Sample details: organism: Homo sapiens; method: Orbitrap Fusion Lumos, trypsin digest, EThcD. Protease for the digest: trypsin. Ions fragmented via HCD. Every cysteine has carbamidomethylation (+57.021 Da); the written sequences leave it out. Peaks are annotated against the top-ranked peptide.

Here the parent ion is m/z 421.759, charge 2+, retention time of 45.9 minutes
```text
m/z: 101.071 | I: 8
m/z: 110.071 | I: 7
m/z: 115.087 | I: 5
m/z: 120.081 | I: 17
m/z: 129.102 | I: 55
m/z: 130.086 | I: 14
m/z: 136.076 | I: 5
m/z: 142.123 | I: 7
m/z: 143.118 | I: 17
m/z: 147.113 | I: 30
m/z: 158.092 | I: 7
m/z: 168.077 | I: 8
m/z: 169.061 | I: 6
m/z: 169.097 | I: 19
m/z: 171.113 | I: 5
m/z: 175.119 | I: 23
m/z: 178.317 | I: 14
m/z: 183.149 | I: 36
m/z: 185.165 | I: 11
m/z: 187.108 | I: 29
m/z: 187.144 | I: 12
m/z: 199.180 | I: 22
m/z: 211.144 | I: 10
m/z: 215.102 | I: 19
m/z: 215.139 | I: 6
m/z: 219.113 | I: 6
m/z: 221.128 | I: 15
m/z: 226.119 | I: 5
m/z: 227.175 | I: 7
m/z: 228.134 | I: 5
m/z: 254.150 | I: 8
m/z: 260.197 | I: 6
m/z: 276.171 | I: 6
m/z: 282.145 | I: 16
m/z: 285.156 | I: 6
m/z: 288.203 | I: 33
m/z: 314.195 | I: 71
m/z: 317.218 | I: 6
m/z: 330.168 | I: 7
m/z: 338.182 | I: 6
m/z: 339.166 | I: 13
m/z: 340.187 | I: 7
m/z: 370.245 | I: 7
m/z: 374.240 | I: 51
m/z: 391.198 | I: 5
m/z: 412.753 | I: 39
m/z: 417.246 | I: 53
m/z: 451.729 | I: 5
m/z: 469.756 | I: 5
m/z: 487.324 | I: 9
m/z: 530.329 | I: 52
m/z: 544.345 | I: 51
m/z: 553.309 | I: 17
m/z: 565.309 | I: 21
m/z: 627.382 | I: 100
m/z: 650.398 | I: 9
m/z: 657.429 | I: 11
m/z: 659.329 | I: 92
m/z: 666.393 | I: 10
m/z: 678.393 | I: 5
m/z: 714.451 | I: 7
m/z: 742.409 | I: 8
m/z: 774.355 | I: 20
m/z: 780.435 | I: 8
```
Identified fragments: {"y1 +K": 147.113, "y2 +L": 260.197, "y3 +G": 317.218, "y4 +G": 374.240, "y5 +I": 487.324, "y6 +G": 544.345, "y7 +L": 657.429, "y8 +G": 714.451, "y1-H2O": 129.102, "y1-NH3": 130.086, "b2-H2O": 168.077, "b2-NH3": 169.061, "b3-NH3": 282.145, "b4-H2O": 338.182, "b4-NH3": 339.166, "b7-H2O": 565.309, "b8-H2O": 678.393, "a1": 101.071, "a2": 158.092, "parent-H2O++": 412.753, "internal-GLG": 228.134, "internal-GIGG": 285.156}
Call: QGLGIGGLK, probability 0.99
Share of listed intensity explained: 32%
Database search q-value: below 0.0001
Neutral mass: 841.503 Da
Residues the ladder does not order: none